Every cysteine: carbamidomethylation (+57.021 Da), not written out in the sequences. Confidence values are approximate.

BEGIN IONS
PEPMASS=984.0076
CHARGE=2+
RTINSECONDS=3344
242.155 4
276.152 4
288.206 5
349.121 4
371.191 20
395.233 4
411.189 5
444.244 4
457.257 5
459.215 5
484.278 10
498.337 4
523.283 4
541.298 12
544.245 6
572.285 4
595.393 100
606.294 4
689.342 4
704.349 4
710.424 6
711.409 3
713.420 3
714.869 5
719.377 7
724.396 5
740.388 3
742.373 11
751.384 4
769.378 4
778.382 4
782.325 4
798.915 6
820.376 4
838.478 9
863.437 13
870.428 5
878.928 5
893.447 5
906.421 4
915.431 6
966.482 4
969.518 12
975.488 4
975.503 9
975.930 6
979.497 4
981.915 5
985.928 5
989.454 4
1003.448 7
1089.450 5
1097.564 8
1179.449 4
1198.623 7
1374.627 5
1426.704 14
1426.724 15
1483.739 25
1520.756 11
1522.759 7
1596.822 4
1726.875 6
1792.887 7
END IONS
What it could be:
1) LQELGPMTQMQDPPLLR	99%
Mods: none; Formula: C85H143N23O26S2; Calculated mass: 1966.0016 Da; Precursor mass error: -0.5 ppm; Cleavages seen: 13 of 16; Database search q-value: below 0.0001
Fragment assignments:
- y5, 595.393
- y13, 1483.739
- b3, 371.191
- y12, 1426.724
- y15++, 863.437
- b5, 541.298
- y8, 969.518
- y13++, 742.373
- b4, 484.278
- y7, 838.478
- y9, 1097.564
- y10, 1198.623
- b16, 1792.887
- y6, 710.424
- y14++, 798.915
- y2, 288.206
- b8, 870.428
- parent-NH3++, 975.488
- y4, 498.337
- b7-H2O, 751.384
- y14, 1596.822
- b5-H2O, 523.283

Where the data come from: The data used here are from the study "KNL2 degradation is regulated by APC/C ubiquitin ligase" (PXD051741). The specimen is from Arabidopsis thaliana. Recorded for this sample: extract: IgG bead affinity purification, in-gel tryptic digest. Proteins were digested with trypsin. Instrument: maXis.